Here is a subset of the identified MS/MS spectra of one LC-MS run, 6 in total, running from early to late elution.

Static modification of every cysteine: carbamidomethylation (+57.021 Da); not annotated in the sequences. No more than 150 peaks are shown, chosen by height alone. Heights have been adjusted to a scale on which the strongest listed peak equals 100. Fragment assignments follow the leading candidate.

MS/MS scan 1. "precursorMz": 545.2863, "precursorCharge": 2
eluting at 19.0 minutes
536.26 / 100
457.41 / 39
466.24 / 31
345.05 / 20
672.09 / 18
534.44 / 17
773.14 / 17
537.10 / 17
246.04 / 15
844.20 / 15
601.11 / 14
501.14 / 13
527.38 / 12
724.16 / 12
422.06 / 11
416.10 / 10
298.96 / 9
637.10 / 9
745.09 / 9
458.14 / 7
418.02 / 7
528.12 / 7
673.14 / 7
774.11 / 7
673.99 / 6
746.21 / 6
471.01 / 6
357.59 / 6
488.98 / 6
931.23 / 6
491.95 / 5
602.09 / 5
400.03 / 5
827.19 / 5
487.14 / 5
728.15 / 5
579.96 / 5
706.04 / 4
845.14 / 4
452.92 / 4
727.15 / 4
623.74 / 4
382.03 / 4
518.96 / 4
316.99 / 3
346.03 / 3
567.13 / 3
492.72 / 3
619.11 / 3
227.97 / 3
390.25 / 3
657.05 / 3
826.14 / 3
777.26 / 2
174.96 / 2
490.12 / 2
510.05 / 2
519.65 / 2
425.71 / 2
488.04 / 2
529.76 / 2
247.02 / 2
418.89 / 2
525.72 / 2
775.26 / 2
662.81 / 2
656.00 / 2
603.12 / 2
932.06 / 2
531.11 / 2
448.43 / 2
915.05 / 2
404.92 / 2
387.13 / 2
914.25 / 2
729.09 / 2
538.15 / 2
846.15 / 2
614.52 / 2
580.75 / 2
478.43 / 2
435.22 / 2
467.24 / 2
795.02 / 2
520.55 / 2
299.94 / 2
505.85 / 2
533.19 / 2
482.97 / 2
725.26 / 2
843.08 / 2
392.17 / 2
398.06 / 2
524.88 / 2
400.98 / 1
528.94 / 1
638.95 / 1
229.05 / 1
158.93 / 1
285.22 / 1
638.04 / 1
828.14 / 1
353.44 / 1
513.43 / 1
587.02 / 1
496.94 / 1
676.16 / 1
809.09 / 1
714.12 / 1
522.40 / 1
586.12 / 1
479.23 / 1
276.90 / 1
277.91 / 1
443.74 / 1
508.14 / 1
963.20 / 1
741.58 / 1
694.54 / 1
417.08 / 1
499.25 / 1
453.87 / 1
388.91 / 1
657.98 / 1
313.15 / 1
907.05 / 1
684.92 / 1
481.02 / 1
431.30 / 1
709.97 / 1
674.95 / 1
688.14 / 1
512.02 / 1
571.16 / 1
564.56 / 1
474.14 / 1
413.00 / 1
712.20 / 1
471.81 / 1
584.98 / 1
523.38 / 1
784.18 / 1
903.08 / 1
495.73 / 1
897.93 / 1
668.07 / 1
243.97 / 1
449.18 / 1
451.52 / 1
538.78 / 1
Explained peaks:
  536.26 precursor-H2O++
  457.41 y10-H2O++
  466.24 y10++
  345.05 y3
  672.09 y7
  773.14 y8
  246.04 y2 or b3
  844.20 y9 or b10
  601.11 y6
  416.10 y4
  298.96 b4-H2O
  745.09 b9
  418.02 b5
  673.14 y7 isotope
  774.11 y8 isotope
  471.01 b6-H2O
  488.98 b6
  931.23 y10
  602.09 y6 isotope
  400.03 b5-H2O
  487.14 y5
  728.15 b9-NH3
  727.15 b9-H2O
  316.99 b4
  657.05 b8-NH3
  174.96 y1
  490.12 b6 isotope
  418.89 b5 isotope
  656.00 b8-H2O
  932.06 y10 isotope
  729.09 b9-NH3 isotope
  400.98 b5-H2O isotope
  417.08 y4 isotope
  657.98 b8-NH3 isotope
Peptide call: SASATANAAVAR
Conf.: 99%
Modifications: none; Molecular formula: C43H76N16O17; Calculated mass: 1088.5574 Da; Precursor error: +0.6 ppm; Share of listed intensity explained: 56%; Order not fixed by the main ion series: S1-A2, S3-A4, V10-A11

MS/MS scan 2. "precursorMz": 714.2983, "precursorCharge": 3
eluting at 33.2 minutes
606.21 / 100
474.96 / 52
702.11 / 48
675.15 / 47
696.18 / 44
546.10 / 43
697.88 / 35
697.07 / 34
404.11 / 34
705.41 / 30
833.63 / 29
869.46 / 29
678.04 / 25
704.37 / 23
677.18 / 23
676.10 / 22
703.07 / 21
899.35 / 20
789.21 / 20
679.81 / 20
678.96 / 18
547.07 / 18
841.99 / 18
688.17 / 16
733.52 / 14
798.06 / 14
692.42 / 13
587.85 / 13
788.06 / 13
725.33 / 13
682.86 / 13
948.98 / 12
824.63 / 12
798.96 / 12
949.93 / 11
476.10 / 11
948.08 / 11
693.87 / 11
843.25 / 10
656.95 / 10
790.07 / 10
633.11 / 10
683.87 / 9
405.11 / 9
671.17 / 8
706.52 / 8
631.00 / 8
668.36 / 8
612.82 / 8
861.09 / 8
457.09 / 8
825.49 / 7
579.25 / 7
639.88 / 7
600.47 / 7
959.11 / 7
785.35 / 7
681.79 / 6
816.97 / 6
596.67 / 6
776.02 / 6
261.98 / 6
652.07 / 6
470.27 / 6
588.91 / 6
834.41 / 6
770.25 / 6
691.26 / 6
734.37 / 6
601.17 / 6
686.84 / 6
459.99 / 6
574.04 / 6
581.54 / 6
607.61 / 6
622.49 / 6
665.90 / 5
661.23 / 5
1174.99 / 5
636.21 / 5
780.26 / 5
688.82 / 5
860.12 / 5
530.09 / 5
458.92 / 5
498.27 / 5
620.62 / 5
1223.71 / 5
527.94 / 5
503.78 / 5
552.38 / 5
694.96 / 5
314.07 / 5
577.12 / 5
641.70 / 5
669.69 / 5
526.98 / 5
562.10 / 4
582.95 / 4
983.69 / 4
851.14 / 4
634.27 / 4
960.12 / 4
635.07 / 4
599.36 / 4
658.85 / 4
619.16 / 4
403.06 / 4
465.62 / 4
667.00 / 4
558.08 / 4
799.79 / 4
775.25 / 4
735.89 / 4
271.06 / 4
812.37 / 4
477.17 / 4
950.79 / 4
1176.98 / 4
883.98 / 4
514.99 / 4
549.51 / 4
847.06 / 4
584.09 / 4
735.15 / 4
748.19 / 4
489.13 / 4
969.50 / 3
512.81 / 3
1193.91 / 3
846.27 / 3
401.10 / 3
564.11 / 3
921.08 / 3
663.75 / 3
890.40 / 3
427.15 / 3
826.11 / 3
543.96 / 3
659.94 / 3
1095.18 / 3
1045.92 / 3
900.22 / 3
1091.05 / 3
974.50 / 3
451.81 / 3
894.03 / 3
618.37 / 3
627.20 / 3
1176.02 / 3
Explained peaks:
  474.96 y4
  702.11 b6
  675.15 y6
  546.10 y5
  404.11 y3
  833.63 b14++
  869.46 b15++
  677.18 b11++
  676.10 y6 isotope
  703.07 b6 isotope
  899.35 y15++
  789.21 a7 or b13-H2O++
  547.07 y5 isotope
  841.99 y14++
  733.52 b12++
  798.06 b13++
  948.98 y16++
  824.63 b14-H2O++
  476.10 y4 isotope
  633.11 y16+++
  405.11 y3 isotope
  671.17 y17+++
  574.04 b5
  458.92 b4
Peptide call: EDVDDKDCSECIEAATQR
Conf.: 99%
Modifications: only the fixed ones; Molecular formula: C82H133N25O38S2; Calculated mass: 2139.8685 Da; Precursor error: +2.1 ppm; Share of listed intensity explained: 35%; Order not fixed by the main ion series: D7-C11, T16-R18

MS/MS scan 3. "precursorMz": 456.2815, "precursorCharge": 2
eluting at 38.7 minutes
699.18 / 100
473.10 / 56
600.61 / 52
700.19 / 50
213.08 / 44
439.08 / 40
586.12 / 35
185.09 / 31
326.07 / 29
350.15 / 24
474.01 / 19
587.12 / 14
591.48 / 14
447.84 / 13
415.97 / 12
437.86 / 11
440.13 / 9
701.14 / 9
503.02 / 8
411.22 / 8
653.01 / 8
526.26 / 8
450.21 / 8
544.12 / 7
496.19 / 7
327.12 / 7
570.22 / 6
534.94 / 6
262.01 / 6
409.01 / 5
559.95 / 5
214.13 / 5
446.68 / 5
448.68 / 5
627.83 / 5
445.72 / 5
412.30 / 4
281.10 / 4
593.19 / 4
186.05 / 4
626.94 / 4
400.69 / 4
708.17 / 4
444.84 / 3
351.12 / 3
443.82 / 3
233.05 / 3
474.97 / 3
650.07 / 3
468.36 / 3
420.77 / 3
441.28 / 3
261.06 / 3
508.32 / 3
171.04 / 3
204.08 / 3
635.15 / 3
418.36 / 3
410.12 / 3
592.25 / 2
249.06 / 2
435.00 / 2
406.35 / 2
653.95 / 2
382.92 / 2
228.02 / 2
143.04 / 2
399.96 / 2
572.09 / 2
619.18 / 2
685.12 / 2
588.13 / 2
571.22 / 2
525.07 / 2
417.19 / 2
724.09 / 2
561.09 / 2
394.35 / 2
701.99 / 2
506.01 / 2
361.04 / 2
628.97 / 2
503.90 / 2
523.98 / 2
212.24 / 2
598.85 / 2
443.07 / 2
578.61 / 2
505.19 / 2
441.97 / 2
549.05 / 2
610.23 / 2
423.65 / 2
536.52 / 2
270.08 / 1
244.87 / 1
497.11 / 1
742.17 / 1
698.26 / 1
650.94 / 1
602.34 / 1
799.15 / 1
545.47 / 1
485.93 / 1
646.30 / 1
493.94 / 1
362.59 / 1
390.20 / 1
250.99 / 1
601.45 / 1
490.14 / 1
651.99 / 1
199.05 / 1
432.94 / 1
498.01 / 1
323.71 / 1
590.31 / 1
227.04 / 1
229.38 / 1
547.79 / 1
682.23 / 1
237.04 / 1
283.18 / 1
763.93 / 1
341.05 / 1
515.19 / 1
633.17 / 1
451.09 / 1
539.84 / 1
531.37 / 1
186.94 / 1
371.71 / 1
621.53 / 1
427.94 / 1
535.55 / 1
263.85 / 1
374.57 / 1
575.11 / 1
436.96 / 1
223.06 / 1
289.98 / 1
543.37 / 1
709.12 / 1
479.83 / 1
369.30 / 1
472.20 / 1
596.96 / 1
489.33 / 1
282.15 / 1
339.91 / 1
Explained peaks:
  699.18 y7
  473.10 y5
  700.19 y7 isotope
  213.08 b2
  439.08 b4
  586.12 y6
  185.09 a2
  326.07 b3
  350.15 y7++
  474.01 y5 isotope
  587.12 y6 isotope
  415.97 y4
  440.13 b4 isotope
  411.22 a4
  496.19 b5
  593.19 b6
  708.17 b7
  204.08 y2
  497.11 b5 isotope
  709.12 b7 isotope
Peptide call: LVIIGPDGK
Conf.: 99%
Modifications: none; Molecular formula: C42H74N10O12; Calculated mass: 910.5488 Da; Precursor error: -0.4 ppm; Share of listed intensity explained: 56%; Order not fixed by the main ion series: L1-V2, G8-K9

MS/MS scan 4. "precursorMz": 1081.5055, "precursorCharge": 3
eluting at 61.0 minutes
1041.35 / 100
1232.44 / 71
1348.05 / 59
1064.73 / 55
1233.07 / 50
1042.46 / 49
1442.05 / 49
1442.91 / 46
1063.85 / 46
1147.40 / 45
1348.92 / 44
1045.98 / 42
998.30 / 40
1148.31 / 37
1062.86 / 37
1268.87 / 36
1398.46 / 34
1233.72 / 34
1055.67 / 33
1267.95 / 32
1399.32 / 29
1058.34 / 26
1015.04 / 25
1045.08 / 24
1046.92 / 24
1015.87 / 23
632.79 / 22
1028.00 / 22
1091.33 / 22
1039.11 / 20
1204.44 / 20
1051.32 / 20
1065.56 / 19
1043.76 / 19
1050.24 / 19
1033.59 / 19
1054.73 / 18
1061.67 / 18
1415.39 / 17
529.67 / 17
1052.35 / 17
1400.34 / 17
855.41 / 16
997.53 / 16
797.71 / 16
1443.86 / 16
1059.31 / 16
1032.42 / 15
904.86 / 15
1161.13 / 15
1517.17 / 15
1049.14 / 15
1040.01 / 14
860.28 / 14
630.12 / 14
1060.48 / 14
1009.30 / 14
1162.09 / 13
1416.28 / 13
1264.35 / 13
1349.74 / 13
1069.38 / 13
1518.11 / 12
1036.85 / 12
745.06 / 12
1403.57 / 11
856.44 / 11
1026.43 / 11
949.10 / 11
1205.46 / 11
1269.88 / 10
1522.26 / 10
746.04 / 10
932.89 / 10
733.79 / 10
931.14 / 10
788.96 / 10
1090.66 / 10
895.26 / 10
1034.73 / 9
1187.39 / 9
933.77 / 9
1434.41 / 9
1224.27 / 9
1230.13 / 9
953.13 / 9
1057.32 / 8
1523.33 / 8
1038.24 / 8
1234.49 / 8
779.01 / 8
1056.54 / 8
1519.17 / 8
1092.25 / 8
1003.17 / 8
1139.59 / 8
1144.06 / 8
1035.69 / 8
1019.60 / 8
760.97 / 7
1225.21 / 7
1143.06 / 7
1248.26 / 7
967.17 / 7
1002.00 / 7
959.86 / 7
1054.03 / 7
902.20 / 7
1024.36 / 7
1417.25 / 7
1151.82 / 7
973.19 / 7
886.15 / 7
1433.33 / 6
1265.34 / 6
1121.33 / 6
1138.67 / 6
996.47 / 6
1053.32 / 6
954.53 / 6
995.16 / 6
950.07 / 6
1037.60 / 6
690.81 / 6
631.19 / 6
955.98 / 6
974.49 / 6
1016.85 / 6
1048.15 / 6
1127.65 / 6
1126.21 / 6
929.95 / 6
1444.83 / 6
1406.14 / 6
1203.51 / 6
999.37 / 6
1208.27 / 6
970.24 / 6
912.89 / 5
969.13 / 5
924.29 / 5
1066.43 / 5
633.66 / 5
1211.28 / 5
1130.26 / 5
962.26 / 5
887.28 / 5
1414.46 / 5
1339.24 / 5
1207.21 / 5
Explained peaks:
  1041.35 y19++
  1232.44 y23++
  1348.05 y25++
  1442.05 y27++
  1147.40 y21++
  998.30 y18++
  1398.46 y26++
  1267.95 y24++
  1091.33 y20++
  1204.44 y22++
  855.41 y15++
  904.86 y16++
  860.28 y7
  1522.26 y28++
  932.89 b19++ or y26+++
Peptide call: AGACSTCAGLLVSGEVDQSDGSFLDDNQIKK
Conf.: 99%
Modifications: only the fixed ones; Molecular formula: C133H216N38O52S2; Calculated mass: 3241.4867 Da; Precursor error: +2.4 ppm; Share of listed intensity explained: 23%; Order not fixed by the main ion series: A1-A3, G14-E15, D17-L24, D25-K31

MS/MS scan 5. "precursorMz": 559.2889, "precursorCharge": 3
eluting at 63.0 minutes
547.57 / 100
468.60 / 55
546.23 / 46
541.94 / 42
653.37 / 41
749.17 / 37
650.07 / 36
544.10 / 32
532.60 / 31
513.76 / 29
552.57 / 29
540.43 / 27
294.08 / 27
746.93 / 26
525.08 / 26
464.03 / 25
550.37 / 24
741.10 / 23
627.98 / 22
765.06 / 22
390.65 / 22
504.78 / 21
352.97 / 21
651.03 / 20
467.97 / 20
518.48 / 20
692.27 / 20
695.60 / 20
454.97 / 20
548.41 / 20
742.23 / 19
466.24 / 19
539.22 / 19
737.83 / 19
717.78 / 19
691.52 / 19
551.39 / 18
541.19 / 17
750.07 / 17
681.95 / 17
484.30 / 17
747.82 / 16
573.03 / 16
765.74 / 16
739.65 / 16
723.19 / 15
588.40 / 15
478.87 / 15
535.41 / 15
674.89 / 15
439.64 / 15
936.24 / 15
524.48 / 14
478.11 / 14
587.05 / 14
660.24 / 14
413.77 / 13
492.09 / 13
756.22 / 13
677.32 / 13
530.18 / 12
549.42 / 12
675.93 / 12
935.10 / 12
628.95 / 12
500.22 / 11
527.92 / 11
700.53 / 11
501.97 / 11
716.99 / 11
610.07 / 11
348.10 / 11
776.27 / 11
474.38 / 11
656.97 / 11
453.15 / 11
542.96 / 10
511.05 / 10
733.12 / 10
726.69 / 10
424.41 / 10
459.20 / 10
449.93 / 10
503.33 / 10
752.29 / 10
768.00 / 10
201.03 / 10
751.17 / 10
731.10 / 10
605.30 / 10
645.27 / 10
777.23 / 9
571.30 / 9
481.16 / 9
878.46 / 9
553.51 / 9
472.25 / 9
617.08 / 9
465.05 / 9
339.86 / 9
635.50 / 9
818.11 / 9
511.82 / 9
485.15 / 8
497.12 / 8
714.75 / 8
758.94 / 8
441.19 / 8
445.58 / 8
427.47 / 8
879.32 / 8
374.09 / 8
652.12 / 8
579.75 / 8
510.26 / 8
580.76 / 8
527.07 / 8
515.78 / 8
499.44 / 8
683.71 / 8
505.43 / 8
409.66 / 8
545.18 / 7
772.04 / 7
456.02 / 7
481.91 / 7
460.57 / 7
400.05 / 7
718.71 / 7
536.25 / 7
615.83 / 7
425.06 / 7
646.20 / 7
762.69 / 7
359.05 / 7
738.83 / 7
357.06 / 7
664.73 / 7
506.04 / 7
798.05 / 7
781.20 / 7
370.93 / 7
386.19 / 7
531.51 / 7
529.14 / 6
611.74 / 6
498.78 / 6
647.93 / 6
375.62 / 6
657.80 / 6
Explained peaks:
  468.60 y8++
  653.37 y11++
  749.17 y6
  650.07 y5
  513.76 b9++
  464.03 b8++
  741.10 b6
  627.98 b5
  352.97 b3-H2O
  750.07 y6 isotope
  439.64 y7++
  628.95 b5 isotope
  610.07 b5-H2O
  370.93 b3
Peptide call: EIQEQIGEVNEIFK
Conf.: 99%
Modifications: none; Molecular formula: C74H118N18O26; Calculated mass: 1674.8465 Da; Precursor error: -1.0 ppm; Share of listed intensity explained: 16%; Order not fixed by the main ion series: E1-Q3, E4-Q5, N10-K14

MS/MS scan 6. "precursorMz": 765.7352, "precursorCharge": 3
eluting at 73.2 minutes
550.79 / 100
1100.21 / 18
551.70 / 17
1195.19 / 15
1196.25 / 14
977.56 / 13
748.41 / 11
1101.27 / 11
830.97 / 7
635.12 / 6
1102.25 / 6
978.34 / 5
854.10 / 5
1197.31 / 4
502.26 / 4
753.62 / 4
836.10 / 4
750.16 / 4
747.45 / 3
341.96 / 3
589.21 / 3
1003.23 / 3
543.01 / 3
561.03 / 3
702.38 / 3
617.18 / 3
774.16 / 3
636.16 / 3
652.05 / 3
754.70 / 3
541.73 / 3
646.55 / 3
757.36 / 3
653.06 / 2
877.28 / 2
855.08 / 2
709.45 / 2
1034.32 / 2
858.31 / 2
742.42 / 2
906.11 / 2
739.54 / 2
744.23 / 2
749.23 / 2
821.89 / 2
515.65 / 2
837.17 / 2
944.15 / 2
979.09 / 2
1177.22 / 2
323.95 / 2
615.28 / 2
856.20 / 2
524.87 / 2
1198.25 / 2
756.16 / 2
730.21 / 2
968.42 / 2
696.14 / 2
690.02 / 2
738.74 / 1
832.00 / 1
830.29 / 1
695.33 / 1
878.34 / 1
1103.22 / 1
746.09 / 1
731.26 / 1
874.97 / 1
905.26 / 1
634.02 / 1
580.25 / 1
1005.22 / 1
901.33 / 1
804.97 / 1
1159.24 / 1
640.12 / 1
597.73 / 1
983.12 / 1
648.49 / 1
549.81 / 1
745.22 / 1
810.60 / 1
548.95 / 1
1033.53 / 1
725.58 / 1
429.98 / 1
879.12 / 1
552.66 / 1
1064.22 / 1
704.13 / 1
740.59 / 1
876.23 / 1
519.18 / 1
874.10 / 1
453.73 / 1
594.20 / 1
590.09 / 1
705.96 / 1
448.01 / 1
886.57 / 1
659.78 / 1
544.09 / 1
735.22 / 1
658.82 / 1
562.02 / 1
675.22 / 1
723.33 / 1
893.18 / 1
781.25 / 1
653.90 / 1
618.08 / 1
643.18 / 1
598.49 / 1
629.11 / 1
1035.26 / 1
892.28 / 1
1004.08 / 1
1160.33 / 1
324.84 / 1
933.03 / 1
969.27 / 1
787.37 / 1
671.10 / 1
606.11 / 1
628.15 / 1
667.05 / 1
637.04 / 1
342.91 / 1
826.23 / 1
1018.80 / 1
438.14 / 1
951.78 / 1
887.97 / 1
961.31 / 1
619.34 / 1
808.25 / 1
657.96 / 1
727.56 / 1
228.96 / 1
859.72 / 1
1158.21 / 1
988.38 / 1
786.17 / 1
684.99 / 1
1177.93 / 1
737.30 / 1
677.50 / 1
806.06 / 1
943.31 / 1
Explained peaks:
  550.79 y10++
  1100.21 y10
  1195.19 b12
  1196.25 b12 isotope
  977.56 y19++
  748.41 b7
  1101.27 y10 isotope
  830.97 y16++
  635.12 b6
  502.26 y9++
  341.96 b3
  589.21 b12-H2O++
  1003.23 y9
  702.38 y13++
  617.18 b6-H2O
  774.16 y15++
  636.16 b6 isotope
  646.55 b13++
  906.11 y8
  749.23 b7 isotope
  618.08 b6-H2O isotope
  1004.08 y9 isotope
Peptide call: EVLPPVLGSSSEPPPLFDGTTR
Conf.: 99%
Modifications: none; Molecular formula: C103H163N25O34; Calculated mass: 2294.1794 Da; Precursor error: +1.9 ppm; Share of listed intensity explained: 53%; Order not fixed by the main ion series: E1-L3, P4-V6, G8-S9, S10-E12, P15-R22

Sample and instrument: Untargeted LC-MS runs of samples labelled Opuntia (prickly pear cactus), in two groups coded E and EndoR that were acquired on different occasions. Cleaved with trypsin. MS2 fragmentation method: CID. Fragment tolerance: 0.5 m/z.